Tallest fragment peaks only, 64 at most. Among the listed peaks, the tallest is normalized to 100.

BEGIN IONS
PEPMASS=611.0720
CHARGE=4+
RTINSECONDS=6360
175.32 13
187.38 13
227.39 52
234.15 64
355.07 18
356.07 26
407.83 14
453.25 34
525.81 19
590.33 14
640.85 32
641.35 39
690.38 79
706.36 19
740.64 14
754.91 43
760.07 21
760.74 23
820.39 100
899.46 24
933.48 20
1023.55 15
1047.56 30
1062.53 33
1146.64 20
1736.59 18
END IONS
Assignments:
234.15,y2
525.81,y9++
590.33,y10++
640.85,y11++
641.35,y17+++
690.38,y12++
706.36,b6
754.91,y13++
760.07,y20+++
820.39,b7
933.48,b8
1062.53,b9
Likeliest peptide: YSIRGENLEVTEAIRDYVVSK (highly likely, 90%)
Modified residues: none; Formula: C107H173N29O36; Calculated mass: 2440.2598 Da; Mass error: -0.4 ppm; Intensity explained: 61%; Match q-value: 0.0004

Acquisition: The sample material stems from Streptococcus pneumoniae D39. Recorded for this sample: strain: D39; material: cell lysate; medium: C+Y medium; time: exponential phase (OD600 0.2); extract: GFP-Trap pull-down. The protease used was trypsin. Instrument: Orbitrap Exploris 480.